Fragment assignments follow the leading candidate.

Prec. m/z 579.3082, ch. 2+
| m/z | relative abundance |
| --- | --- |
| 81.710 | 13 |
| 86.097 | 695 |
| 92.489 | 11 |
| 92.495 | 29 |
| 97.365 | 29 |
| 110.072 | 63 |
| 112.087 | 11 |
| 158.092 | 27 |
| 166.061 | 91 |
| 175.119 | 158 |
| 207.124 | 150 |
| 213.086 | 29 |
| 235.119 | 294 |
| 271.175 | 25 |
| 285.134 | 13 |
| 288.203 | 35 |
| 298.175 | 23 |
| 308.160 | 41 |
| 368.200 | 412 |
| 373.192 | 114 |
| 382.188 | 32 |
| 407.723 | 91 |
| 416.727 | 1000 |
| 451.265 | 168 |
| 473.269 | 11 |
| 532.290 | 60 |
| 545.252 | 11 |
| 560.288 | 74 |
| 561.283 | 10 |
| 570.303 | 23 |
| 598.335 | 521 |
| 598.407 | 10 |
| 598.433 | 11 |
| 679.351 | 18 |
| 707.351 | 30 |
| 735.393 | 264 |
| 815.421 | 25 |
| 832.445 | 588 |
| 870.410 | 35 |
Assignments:
175.119  y1
288.203  y2
451.265  y3
598.335  y4
735.393  y5
368.200  y5^2
832.445  y6
416.727  y6^2
473.269  y7^2
213.086  b2
560.288  b5
707.351  b6
870.410  b7
158.092  y1-NH3
271.175  y2-NH3
815.421  y6-NH3
308.160  b3-H2O
298.175  a3
532.290  a5
679.351  a6
570.303  precursor-H2O^2
207.124  internal PH-CO
235.119  internal PH
285.134  internal HF
382.188  internal PHF
545.252  internal PHFY
561.283  internal HFYL
86.097  immonium L/I
110.072  immonium H
112.087  immonium R-NH3
Peptide candidates:
* (pyro)-QTIPHFYLR (confident, 99%)
Modified residues: cyclisation to pyroglutamate on the N-terminus | Chemical formula: C56H80N14O13 | Calculated mass: 1156.6029 Da | Precursor error: -0.9 ppm | Explained intensity: 92% | Protein match: Acetyltransferase component of pyruvate dehydrogenase complex (Pden_3890, A1B8W2) | Location: 229-237 | Organism: Paracoccus denitrificans | Stretches of unproven order: Q1-T2

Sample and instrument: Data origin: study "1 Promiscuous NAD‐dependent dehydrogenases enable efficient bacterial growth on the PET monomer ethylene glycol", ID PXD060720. The sample material stems from Paracoccus denitrificans SD1. Experimental condition: material: cells. The protein sample was treated with trypsin for digestion. Instrument used: Orbitrap Exploris 480. Fragmentation used: HCD.